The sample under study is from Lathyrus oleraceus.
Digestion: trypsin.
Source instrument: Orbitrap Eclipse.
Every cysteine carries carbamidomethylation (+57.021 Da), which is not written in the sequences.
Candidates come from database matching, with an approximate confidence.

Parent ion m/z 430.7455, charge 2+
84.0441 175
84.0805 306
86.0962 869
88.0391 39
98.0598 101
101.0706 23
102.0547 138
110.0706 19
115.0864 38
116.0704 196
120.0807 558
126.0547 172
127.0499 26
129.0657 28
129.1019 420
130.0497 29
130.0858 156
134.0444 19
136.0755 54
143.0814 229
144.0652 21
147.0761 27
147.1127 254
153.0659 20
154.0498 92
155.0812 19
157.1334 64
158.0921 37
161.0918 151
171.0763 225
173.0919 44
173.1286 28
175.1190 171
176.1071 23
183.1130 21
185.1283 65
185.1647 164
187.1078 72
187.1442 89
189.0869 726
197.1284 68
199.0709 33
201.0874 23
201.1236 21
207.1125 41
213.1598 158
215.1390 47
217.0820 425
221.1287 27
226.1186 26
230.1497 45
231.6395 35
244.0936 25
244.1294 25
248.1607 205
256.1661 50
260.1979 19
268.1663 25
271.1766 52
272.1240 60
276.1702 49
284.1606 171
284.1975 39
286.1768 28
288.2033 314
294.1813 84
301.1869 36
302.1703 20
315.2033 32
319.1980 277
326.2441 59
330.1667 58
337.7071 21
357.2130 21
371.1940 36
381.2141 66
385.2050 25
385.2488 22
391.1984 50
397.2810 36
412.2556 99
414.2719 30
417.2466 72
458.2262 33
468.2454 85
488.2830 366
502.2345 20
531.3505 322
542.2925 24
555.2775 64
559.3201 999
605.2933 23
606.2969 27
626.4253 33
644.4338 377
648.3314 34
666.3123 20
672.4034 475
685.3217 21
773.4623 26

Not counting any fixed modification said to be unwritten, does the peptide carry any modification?
No modification to report.

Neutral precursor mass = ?
Evaluating 2 × (m/z − 1.00728) gives 859.476 Da.

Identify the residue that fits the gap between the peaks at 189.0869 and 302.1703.
Here the gap is 113.0834, a match for leucine or isoleucine (L/I) with its residue mass of 113.0841.

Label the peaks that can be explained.
175.1190 = y1 +R; 288.2033 = y2 +I; 417.2466 = y3 +E; 488.2830 = y4 +A; 559.3201 = y5 +A; 672.4034 = y6 +I; 189.0869 = b2 +ST; 302.1703 = b3 +I; 158.0921 = y1-NH3; 271.1766 = y2-NH3; 542.2925 = y5-NH3; 171.0763 = b2-H2O; 284.1606 = b3-H2O; 555.2775 = b6-H2O; 161.0918 = a2; 256.1661 = int. IAA; 268.1663 = int. TIA-H2O; 272.1240 = int. AAE; 286.1768 = int. TIA; 357.2130 = int. TIAA; 84.0441 = Imm-E-H2O; 86.0962 = Imm-L/I; 102.0547 = Imm-E

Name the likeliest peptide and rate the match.
1. STIAAEIR - 0.99

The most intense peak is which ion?
You are looking at y5 at m/z 559.3201, which corresponds to the last 5 residues (AAEIR), charge 1+.

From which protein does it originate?
NADH dehydrogenase [ubiquinone] 1 alpha subcomplex subunit 6 (KIW84_044824, A0A9D4XIP4, Pisum sativum), residues 55 to 62.